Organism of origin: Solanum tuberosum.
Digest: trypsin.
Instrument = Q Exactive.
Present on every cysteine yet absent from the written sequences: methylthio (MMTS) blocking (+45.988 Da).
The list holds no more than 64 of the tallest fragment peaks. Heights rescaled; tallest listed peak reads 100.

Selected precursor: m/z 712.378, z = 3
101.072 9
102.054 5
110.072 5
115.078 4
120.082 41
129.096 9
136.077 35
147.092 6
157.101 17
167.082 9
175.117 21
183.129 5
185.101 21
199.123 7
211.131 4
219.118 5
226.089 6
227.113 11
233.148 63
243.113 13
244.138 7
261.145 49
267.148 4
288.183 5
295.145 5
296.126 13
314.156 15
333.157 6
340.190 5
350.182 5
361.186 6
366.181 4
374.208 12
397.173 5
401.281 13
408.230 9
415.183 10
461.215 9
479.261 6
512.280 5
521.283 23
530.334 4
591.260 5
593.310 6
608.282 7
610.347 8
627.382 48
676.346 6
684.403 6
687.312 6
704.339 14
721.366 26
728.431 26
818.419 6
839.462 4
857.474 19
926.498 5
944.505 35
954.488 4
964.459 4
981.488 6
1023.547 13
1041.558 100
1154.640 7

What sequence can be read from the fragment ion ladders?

The precursor m/z of 712.378 at charge 3+ translates to a neutral mass of 2134.112 Da.

From a start of water plus a proton (19.018), the y ions read from the C-terminal end:
y1 175.117: +156.099 = R
y 530.334: +355.217 = a gap (residues unknown)
y 627.382: +97.048 = P
y 728.431: +101.049 = T
y 857.474: +129.043 = E
y 944.505: +87.031 = S
y 1041.558: +97.053 = P
y 1154.640: +113.082 = L/I
MH+ minus the last y ion: 980.48 = a gap (residues unknown)

b series, N-terminal end first, starting from the mass of a proton (1.007):
b 408.230: +407.223 = a gap (residues unknown)
b 479.261: +71.031 = A
b 593.310: +114.049 = N
b 721.366: +128.056 = Q
b 818.419: +97.053 = P
b 981.488: +163.069 = Y

Sequence with mass gaps: (407.223 Da)ANQPYLPSETP(355.217 Da)R. Leu and Ile weigh the same, so both are written L.

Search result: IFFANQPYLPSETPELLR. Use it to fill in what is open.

The gap of 407.223 is IFF, calculated 407.221.
The gap of 355.217 is ELL, calculated 355.211.
Its calculated mass is 2134.110 Da, and the precursor gives 2134.112.

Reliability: 99%
Marked peaks:
175.117 y1
530.334 y4
627.382 y5
728.431 y6
857.474 y7
944.505 y8
1041.558 y9
521.283 y9++
1154.640 y10
408.230 b3
479.261 b4
593.310 b5
721.366 b6
818.419 b7
981.488 b8
839.462 y7-H2O
926.498 y8-H2O
1023.547 y9-H2O
512.280 y9-H2O++
704.339 b6-NH3
964.459 b8-NH3
267.148 internal FF-CO
295.145 internal FF
333.157 internal FAN
340.190 internal PEL
366.181 internal FFA
374.208 internal PYL
415.183 internal PSET
461.215 internal FANQ
101.072 immonium Q
102.054 immonium E
120.082 immonium F
136.077 immonium Y